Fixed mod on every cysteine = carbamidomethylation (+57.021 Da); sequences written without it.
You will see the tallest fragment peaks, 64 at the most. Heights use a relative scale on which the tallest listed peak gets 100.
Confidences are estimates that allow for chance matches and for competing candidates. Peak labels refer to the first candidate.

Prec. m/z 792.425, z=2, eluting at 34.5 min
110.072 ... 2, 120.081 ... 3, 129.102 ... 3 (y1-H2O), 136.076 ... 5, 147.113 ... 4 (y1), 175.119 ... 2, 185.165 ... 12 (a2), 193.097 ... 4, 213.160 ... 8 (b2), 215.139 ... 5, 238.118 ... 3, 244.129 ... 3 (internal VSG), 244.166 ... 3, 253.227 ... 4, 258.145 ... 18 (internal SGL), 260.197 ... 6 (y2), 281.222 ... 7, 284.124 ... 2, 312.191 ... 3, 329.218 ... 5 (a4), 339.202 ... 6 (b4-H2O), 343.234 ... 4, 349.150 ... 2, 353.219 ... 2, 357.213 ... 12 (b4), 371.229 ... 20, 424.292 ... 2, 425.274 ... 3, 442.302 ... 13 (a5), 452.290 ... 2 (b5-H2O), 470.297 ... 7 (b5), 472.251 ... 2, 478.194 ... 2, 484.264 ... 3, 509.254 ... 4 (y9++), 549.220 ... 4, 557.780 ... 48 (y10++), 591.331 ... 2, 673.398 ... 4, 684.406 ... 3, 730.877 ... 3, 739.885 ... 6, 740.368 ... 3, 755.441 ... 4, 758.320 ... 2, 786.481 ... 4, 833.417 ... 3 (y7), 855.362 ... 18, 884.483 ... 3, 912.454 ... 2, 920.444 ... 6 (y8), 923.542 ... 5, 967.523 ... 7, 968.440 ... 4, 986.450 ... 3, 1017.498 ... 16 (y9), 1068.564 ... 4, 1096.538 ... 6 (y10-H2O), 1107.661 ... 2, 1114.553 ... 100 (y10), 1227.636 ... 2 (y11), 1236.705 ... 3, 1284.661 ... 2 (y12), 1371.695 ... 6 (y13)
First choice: LVSGLPPSGSWQDLK
ID confidence: confident, 99%
Could also be: none close
PTMs: none | Calculated mass: 1582.8355 Da | Source protein: Serine/arginine-rich splicing factor 9 (SRSF9, Q13242) | Protein positions: 114-128 | Organism: Homo sapiens | Neutral mass: 1582.835 Da | Order not fixed by the main ion series: L1-V2, G9-D13

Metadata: The sample originates from Homo sapiens. Recorded for this sample: run type: fraction series; strain: Hep3B; material: cells; health: hepatocellular carcinoma; method: Q Exactive, data-dependent LC-MS/MS; fraction: fraction 12. The fragments were produced by HCD.